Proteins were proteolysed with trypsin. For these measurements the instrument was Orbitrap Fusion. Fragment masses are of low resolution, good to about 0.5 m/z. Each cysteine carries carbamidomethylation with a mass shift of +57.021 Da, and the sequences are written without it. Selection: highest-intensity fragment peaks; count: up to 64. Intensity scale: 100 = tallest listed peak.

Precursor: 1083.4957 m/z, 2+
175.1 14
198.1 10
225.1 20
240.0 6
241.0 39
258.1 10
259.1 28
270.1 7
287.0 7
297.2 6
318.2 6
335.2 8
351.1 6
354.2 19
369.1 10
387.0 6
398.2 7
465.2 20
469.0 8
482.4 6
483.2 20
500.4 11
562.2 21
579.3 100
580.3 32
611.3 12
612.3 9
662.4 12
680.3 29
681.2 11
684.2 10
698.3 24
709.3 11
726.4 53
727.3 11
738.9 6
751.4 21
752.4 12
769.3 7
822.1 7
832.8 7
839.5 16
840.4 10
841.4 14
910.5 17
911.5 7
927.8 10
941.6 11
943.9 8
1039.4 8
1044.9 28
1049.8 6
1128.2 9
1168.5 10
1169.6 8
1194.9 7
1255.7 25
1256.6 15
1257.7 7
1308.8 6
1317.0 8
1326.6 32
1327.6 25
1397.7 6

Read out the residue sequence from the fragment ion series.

The neutral mass calculated from the precursor m/z 1083.4957 and charge 2+ is 2164.977 Da.

y series, C-terminal residue first, counted from water plus a proton (19.018):
y1 175.1: +156.1 = R
y2 335.2: +160.1 = C(+57.02)
y3 482.4: +147.2 = F
y4 579.3: +96.9 = P
y5 726.4: +147.1 = F
y6 839.5: +113.1 = L/I
y7 910.5: +71.0 = A
y8 1039.4: +128.9 = E
y9 1168.5: +129.1 = E
y10 1255.7: +87.2 = S
y11 1326.6: +70.9 = A
y12 1397.7: +71.1 = A
Intact peptide (MH+) less the final y ion: 768.3 = a stretch that the mass alone does not identify

b series (read from the N-terminus; start 1.007, a proton):
b2 225.1: +224.1 = perhaps H + S (order unknown)
b3 354.2: +129.1 = E
b4 483.2: +129.0 = E
b5 611.3: +128.1 = K/Q
b6 698.3: +87.0 = S
b7 769.3: +71.0 = A
b8 840.4: +71.1 = A
b(n) 1256.6: +416.2 = a stretch that the mass alone does not identify

So far the sequence reads [224.1 Da]EE(K/Q)SAAASEEALFPFCR, with masses in place of the unread parts. L stands for leucine or isoleucine, which have the same mass.

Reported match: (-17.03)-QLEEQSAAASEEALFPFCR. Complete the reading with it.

224.1 Da is (-17.03)-QL, whose residues add up to 224.116.
Total: 2164.974 Da calculated, 2164.977 Da from the precursor.

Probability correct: 0.99
Matched peaks: [(175.1, "y1"), (225.1, "b2"), (318.2, "y2-NH3"), (335.2, "y2"), (354.2, "b3"), (465.2, "b4-H2O or y3-NH3"), (482.4, "y3"), (483.2, "b4"), (579.3, "y4"), (580.3, "y4 13C"), (611.3, "b5"), (680.3, "b6-H2O"), (681.2, "b6-H2O 13C"), (698.3, "b6"), (709.3, "y5-NH3"), (726.4, "y5"), (727.3, "y5 13C"), (751.4, "b7-H2O"), (769.3, "b7"), (839.5, "y6"), (840.4, "b8"), (910.5, "y7"), (1039.4, "y8"), (1168.5, "y9"), (1169.6, "y9 13C"), (1255.7, "y10"), (1256.6, "b12"), (1257.7, "b12 13C"), (1308.8, "y11-H2O"), (1326.6, "y11"), (1397.7, "y12")]